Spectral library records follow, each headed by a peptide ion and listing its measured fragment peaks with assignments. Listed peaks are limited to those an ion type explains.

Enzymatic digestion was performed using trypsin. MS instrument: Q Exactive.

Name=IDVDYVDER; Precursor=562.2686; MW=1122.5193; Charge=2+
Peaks
[102.0550:59] imm E | [112.0866:23] imm R-NH3 | [136.0759:254] imm Y | [158.0925:64] y1-NH3
[175.1192:352] y1 | [187.1078:160] int. DV-CO | [201.1234:321] a2 | [215.1030:129] int. DV
[229.1183:391] b2 | [235.1440:46] int. YV-CO | [251.1035:95] int. DY-CO | [263.1399:16] int. YV
[279.0984:77] int. DY | [286.1507:17] y2-H2O | [287.1352:67] y2-NH3 | [304.1617:999] y2
[330.1293:102] int. DVD | [378.1654:64] int. VDY | [402.1600:58] y3-NH3 | [419.1889:87] y3
[493.1958:38] int. DVDY | [501.2288:14] y4-NH3 | [518.2554:77] y4 | [681.3206:645] y5
[796.3478:458] y6 | [895.4168:403] y7 | [992.4376:19] y8-H2O | [993.4210:20] y8-NH3
[1010.4441:440] y8
$$$$
Confidence: 0.99